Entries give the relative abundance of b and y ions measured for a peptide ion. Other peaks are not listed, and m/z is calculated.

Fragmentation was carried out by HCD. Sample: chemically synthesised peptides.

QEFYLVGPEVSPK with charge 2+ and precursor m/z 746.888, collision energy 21
147.113;1[y1] 244.166;6[y2]
258.108;16[b2] 331.198;10[y3]
405.177;13[b3] 430.266;2[y4]
463.271;1[y9^2+] 544.803;2[y10^2+]
568.240;8[b4] 618.337;2[y11^2+]
656.361;14[y6] 681.324;12[b5]
713.383;100[y7] 780.393;18[b6]
812.451;45[y8] 837.414;3[b7]
925.535;22[y9] 1063.510;1[b9]
1088.599;14[y10] 1162.578;3[b10]
1235.667;15[y11] 1249.610;2[b11]
1364.710;1[y12]

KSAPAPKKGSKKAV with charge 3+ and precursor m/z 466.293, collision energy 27
118.086;6[y1] 189.123;9[y2]
317.218;10[y3] 359.235;13[y7^2+]
404.756;11[b8^2+] 433.266;15[b9^2+]
471.808;7[y9^2+] 540.830;11[b11^2+]
555.853;45[y11^2+] 589.367;15[y6]
591.372;34[y12^2+] 604.877;13[b12^2+]
634.888;100[y13^2+] 717.462;9[y7]

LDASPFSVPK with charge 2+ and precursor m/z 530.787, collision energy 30
147.113;26[y1] 229.118;100[b2]
244.166;66[y2] 300.155;27[b3]
337.697;26[y6^2+] 343.234;6[y3]
381.213;5[y7^2+] 387.187;10[b4]
430.266;6[y4] 577.334;8[y5]
674.387;91[y6] 761.419;39[y7]
832.456;67[y8] 947.483;48[y9]

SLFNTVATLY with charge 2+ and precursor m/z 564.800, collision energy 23
182.081;100[y1] 201.123;14[b2]
295.165;30[y2] 396.213;11[y3]
462.235;3[b4] 467.250;18[y4]
563.282;6[b5] 566.318;4[y5]
662.351;12[b6] 733.388;7[b7]
781.409;3[y7] 834.436;18[b8]
928.477;3[y8] 947.520;10[b9]